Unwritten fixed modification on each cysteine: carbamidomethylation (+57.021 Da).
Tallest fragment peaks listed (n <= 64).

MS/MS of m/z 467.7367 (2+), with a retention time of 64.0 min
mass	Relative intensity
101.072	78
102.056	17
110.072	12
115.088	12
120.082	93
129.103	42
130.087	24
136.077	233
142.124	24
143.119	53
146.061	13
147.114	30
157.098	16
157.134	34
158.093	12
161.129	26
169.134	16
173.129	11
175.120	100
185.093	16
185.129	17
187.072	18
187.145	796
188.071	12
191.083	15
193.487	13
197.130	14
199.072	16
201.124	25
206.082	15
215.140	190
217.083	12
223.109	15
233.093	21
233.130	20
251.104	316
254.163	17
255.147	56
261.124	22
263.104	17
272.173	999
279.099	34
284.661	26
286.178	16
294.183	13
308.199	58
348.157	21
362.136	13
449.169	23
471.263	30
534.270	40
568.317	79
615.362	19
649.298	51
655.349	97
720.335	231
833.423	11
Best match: TLADFDPR
Estimated probability: 75%
Lower-ranked matches: TIAN[Deamidated]FDPR [10%]
Another sequence also explains some of the peaks.
Fragment annotation for the first candidate: 272.173 y_2, 187.145 a_2, 720.335 y_6, 215.140 b_2, 175.120 y_1, 120.082 Imm-F, 255.147 y_2-NH3, 649.298 y_5, 534.270 y_4, 157.134 internal-LA-CO, 449.169 internal-ADFD, 187.072 internal-AD, 263.104 internal-DF, 254.163 y_2-H2O, 185.129 internal-LA, 286.178 b_3, 197.130 b_2-H2O, 158.093 y_1-NH3, 833.423 y_7

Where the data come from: Sample origin: Homo sapiens. Sample details: material: saliva; clinical group: healthy; fraction: 2. The digest was prepared with trypsin. Fragmentation by HCD.